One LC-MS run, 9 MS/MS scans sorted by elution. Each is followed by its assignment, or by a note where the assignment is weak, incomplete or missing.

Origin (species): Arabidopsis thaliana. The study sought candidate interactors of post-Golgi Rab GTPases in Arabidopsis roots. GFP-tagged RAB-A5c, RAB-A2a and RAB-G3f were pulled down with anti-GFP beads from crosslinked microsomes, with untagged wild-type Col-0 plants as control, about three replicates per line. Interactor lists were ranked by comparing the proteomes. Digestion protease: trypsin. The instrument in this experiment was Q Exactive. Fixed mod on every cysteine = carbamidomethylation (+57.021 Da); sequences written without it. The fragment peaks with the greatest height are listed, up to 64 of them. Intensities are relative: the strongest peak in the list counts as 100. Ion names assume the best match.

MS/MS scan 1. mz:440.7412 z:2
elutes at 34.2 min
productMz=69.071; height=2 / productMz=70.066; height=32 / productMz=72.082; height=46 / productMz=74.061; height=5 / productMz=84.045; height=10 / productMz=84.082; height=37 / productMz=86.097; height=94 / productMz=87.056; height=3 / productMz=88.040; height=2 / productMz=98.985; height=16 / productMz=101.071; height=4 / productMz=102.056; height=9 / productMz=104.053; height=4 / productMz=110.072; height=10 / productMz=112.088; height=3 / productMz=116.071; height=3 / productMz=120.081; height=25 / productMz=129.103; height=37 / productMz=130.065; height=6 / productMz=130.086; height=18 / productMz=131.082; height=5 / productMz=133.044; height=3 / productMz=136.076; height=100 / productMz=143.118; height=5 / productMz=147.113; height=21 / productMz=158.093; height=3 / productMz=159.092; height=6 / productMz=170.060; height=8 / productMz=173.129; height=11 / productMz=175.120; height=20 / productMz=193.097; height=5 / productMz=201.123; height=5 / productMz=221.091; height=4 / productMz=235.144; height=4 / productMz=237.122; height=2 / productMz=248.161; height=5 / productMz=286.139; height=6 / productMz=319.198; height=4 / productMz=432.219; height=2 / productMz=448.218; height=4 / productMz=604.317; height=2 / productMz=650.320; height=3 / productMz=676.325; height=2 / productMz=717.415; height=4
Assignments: {"147.113": "y1 +K", "248.161": "y2 +T", "319.198": "y3 +A", "717.415": "y7", "221.091": "b2 +YG", "129.103": "y1-H2O", "130.086": "y1-NH3", "193.097": "a2", "286.139": "internal GEV", "72.082": "immonium V", "74.061": "immonium T", "84.045": "immonium E-H2O", "84.082": "immonium K-NH3", "86.097": "immonium L/I", "102.056": "immonium E", "136.076": "immonium Y"}
Putative IDs:
  YGEVLATK | highly likely
PTMs: none
Share of listed intensity explained: 67%
Bonds covered: 5 of 7

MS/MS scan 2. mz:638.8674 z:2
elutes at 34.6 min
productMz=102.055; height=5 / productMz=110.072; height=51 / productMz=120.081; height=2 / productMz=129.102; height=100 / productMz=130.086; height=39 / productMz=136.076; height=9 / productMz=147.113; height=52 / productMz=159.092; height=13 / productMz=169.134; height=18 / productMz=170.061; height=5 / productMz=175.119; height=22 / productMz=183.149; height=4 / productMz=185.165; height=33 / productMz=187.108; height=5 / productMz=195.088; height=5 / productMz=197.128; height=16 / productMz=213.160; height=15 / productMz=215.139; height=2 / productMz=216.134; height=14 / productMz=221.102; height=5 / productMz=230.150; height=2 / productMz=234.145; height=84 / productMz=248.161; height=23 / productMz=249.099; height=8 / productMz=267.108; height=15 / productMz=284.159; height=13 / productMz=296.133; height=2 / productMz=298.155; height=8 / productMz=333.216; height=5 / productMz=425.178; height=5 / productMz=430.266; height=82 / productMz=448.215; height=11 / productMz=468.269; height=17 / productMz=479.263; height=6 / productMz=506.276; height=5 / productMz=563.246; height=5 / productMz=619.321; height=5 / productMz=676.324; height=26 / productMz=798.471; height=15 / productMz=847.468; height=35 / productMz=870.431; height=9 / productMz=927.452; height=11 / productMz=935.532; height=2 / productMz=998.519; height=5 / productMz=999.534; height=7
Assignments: {"147.113": "y1 +K", "234.145": "y2 +S", "333.216": "y3 +V", "430.266": "y4 +P", "798.471": "y8", "935.532": "y9 +H", "468.269": "y9++", "213.160": "b2 +IV", "479.263": "b4 +EH", "847.468": "b8", "129.102": "y1-H2O", "130.086": "y1-NH3", "216.134": "y2-H2O", "619.321": "b6-H2O", "185.165": "a2", "169.134": "internal PV-CO", "187.108": "internal VS", "195.088": "internal HG", "197.128": "internal PV", "249.099": "internal EH-H2O", "267.108": "internal EH", "284.159": "internal PVS", "296.133": "internal HGT", "425.178": "internal EHGT", "102.055": "immonium E", "110.072": "immonium H"}
Putative IDs:
  IVEHGTPIPVSK | almost certain
PTMs: none
Share of listed intensity explained: 79%
Bonds covered: 7 of 11

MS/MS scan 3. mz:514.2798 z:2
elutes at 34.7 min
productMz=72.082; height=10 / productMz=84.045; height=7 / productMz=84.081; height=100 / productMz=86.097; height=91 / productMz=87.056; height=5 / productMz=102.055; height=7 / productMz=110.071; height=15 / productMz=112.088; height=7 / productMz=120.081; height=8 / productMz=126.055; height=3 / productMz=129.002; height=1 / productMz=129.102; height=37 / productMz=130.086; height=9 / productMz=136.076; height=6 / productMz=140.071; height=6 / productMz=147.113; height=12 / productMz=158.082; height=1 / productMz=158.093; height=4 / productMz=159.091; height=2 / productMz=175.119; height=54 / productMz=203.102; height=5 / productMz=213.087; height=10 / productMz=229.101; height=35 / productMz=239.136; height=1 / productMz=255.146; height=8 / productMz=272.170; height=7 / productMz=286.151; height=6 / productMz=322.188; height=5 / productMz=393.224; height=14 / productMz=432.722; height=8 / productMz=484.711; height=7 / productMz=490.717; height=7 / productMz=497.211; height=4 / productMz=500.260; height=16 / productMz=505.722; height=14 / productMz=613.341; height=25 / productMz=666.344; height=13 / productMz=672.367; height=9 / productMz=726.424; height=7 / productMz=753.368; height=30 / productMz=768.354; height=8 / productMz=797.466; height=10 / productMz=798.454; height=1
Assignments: {"175.119": "y1 +R", "272.170": "y2 +P", "500.260": "y4 +NN", "613.341": "y5 +L", "726.424": "y6 +L", "797.466": "y7 +A", "158.093": "y1-NH3", "255.146": "y2-NH3", "213.087": "b2-H2O", "102.055": "a1", "203.102": "a2", "84.045": "immonium E-H2O", "86.097": "immonium L/I", "87.056": "immonium N", "112.088": "immonium R-NH3"}
Putative IDs:
  ETALLNNPR | almost certain
PTMs: none
Share of listed intensity explained: 41%
Bonds covered: 6 of 8

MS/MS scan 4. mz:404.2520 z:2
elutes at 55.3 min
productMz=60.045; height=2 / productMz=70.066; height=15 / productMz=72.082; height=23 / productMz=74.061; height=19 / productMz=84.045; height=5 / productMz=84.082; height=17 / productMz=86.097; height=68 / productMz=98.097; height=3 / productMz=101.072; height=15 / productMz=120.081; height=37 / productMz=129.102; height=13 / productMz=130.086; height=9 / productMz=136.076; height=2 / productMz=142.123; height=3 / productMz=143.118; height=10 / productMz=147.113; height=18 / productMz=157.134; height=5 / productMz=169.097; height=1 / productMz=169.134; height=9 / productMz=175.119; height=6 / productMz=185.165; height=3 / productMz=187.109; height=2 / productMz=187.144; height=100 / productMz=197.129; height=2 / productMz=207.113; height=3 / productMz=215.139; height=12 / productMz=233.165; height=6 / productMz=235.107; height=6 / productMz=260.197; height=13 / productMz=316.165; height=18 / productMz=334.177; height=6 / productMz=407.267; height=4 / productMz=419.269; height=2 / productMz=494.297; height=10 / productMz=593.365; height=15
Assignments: {"147.113": "y1 +K", "260.197": "y2 +I", "407.267": "y3 +F", "494.297": "y4 +S", "593.365": "y5 +V", "215.139": "b2 +TL", "129.102": "y1-H2O", "130.086": "y1-NH3", "197.129": "b2-H2O", "74.061": "a1", "187.144": "a2", "169.097": "internal VS-H2O", "187.109": "internal VS", "207.113": "internal SF-CO", "235.107": "internal SF", "316.165": "internal VSF-H2O", "334.177": "internal VSF", "60.045": "immonium S", "72.082": "immonium V", "84.082": "immonium K-NH3", "86.097": "immonium L/I", "120.081": "immonium F"}
Putative IDs:
  TLVSFIK | almost certain
PTMs: none
Share of listed intensity explained: 83%
Bonds covered: 5 of 6

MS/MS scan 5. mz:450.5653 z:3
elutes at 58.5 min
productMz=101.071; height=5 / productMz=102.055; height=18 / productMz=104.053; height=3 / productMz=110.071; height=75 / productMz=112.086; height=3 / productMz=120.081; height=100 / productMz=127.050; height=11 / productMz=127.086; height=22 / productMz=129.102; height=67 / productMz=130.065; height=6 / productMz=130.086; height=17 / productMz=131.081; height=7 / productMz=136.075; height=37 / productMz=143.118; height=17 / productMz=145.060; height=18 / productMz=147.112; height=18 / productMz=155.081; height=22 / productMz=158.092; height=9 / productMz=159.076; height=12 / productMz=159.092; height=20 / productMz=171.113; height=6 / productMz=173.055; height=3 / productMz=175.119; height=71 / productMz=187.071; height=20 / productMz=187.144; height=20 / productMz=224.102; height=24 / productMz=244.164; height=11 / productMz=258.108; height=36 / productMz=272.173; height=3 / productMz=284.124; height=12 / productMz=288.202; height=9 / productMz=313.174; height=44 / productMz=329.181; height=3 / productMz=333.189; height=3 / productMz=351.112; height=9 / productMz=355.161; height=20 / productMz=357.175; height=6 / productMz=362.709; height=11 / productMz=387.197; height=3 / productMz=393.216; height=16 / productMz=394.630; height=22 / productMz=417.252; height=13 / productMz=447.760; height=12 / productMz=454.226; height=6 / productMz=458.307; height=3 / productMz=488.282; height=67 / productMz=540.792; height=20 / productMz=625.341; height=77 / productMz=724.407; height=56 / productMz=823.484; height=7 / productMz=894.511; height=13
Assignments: {"175.119": "y1 +R", "488.282": "y4 +ALE", "625.341": "y5 +H", "313.174": "y5++", "724.407": "y6 +V", "362.709": "y6++", "823.484": "y7 +V", "894.511": "y8 +A", "447.760": "y8++", "540.792": "y10++ +GE", "393.216": "y11+++ +P", "173.055": "b2 +DG", "158.092": "y1-NH3", "145.060": "a2", "127.086": "internal GP-CO", "143.118": "internal AV-CO", "155.081": "internal GP", "159.076": "internal GE-CO", "171.113": "internal AV", "187.071": "internal GE", "258.108": "internal GEA", "284.124": "internal PGE", "355.161": "internal PGEA", "357.175": "internal GEAV", "454.226": "internal PGEAV", "102.055": "immonium E", "110.071": "immonium H", "112.086": "immonium R-NH3"}
Putative IDs:
  DGPGEAVVHALER | almost certain
PTMs: none
Share of listed intensity explained: 63%
Bonds covered: 8 of 12

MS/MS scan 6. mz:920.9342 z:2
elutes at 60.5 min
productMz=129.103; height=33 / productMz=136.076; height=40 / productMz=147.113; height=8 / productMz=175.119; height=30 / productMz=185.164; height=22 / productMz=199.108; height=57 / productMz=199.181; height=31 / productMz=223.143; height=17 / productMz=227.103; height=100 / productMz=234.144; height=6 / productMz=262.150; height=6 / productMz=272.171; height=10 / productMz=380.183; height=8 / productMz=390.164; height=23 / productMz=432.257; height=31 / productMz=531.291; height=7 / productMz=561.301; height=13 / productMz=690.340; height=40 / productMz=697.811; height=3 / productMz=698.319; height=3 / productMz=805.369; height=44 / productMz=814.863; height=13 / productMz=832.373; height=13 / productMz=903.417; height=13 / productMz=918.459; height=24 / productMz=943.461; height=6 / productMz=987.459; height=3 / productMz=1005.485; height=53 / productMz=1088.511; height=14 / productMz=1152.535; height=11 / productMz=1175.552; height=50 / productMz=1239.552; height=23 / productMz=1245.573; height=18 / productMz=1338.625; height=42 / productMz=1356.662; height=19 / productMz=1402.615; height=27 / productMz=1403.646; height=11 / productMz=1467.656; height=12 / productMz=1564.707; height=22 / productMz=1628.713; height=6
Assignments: {"175.119": "y1 +R", "262.150": "y2 +S", "432.257": "y4 +GI", "561.301": "y5 +E", "690.340": "y6 +E", "805.369": "y7 +D", "918.459": "y8 +L", "1005.485": "y9 +S", "1239.552": "y11 +SM(ox)", "1402.615": "y12 +Y", "1628.713": "y14 +PE", "814.863": "y14++", "1175.552": "y11-CH4SO", "1338.625": "y12-CH4SO", "1467.656": "y13-CH4SO", "1564.707": "y14-CH4SO", "185.164": "a2", "199.108": "internal PE-CO", "227.103": "internal PE", "390.164": "internal PEY", "136.076": "immonium Y"}
Putative IDs:
  LVPEYSM(ox)SLDEEGISR | almost certain
PTMs: oxidation on M7
Share of listed intensity explained: 74%
Bonds covered: 11 of 15

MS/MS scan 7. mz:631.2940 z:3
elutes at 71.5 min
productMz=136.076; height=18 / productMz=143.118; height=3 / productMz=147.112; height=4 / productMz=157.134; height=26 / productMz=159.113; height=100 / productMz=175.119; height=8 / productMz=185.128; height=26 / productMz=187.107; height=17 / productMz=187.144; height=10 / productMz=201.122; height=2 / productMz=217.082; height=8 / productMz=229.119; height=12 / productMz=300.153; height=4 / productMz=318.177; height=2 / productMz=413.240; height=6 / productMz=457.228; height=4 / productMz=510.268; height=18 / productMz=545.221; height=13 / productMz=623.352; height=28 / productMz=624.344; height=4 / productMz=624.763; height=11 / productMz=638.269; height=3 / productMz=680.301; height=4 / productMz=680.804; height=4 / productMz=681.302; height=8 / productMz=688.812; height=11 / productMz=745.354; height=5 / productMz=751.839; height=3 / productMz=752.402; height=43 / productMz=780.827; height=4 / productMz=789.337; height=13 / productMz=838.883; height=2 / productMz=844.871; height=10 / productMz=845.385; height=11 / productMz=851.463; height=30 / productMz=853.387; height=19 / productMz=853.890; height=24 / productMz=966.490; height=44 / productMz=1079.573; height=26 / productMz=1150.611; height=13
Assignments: {"147.112": "y1 +K", "853.387": "y16++", "187.107": "b2 +SV", "844.871": "y16-NH3++", "159.113": "a2", "853.890": "y16++ 13C"}
Putative IDs:
  SVQESLQNGAPLSDDM(ox)GK | about even

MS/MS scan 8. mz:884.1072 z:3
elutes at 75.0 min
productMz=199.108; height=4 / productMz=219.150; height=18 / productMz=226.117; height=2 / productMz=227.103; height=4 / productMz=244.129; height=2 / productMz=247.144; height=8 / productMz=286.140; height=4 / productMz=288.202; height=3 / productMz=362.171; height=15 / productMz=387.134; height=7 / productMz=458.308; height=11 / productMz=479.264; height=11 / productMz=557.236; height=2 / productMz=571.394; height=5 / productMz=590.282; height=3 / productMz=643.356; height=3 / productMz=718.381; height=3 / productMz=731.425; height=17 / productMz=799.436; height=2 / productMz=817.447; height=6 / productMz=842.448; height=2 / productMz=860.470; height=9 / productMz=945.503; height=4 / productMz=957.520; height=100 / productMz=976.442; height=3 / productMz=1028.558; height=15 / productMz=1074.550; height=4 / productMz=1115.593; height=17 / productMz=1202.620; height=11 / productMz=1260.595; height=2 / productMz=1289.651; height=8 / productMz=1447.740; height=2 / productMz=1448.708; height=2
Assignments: {"288.202": "y2 +LR", "458.308": "y4 +GI", "571.394": "y5 +I", "731.425": "y6 +C", "860.470": "y7 +E", "957.520": "y8 +P", "479.264": "y8++", "1028.558": "y9 +A", "1115.593": "y10 +S", "1202.620": "y11 +S", "1289.651": "y12 +S", "1447.740": "y14 +GT", "247.144": "b2 +VF", "362.171": "b3 +D", "590.282": "b5 +LD", "718.381": "b6 +K", "817.447": "b7 +V", "945.503": "b8 +Q", "1074.550": "b9 +E", "1448.708": "b13", "842.448": "y7-H2O", "799.436": "b7-H2O", "219.150": "a2", "199.108": "internal PE-CO", "227.103": "internal PE", "244.129": "internal DK", "387.134": "internal PEC", "557.236": "internal PECIG"}
Putative IDs:
  VFDLDKVQEEGTSSSAPECIGILR | almost certain
PTMs: only the fixed ones
Share of listed intensity explained: 95%
Bonds covered: 18 of 23

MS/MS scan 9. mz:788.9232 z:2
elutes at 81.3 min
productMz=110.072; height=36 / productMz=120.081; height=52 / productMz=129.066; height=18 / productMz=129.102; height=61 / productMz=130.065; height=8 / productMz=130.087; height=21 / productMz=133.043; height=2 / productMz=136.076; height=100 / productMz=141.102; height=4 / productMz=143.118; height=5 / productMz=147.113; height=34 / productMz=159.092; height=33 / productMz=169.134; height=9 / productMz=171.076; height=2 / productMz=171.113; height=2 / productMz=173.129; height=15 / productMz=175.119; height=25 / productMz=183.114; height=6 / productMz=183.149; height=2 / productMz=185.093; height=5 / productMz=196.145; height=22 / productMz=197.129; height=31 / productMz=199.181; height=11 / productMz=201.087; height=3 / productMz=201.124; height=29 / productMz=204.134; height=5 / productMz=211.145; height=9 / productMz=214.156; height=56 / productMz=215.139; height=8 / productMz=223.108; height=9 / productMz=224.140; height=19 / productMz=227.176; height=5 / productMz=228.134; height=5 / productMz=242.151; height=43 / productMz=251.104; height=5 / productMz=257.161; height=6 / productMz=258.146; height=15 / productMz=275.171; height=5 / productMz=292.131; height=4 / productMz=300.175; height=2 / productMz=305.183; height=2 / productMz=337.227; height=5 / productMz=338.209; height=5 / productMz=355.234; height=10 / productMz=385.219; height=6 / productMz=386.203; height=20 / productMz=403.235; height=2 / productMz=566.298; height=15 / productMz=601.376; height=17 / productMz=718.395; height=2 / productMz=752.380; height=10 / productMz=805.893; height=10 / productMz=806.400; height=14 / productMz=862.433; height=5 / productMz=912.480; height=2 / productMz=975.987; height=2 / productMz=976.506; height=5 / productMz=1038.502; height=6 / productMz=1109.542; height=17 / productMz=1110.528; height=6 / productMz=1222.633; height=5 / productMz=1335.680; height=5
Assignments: {"147.113": "y1 +K", "1038.502": "y8", "1109.542": "y9 +A", "1222.633": "y10 +L", "1335.680": "y11 +I", "242.151": "b2 +QI", "355.234": "b3 +I", "129.102": "y1-H2O", "130.087": "y1-NH3", "224.140": "b2-H2O", "337.227": "b3-H2O", "338.209": "b3-NH3", "752.380": "b7-NH3", "214.156": "a2", "120.081": "immonium F", "133.043": "immonium C(cam)"}
Putative IDs:
  QIILADDCFQLLK | highly likely
PTMs: only the fixed ones
Share of listed intensity explained: 39%
Bonds covered: 5 of 12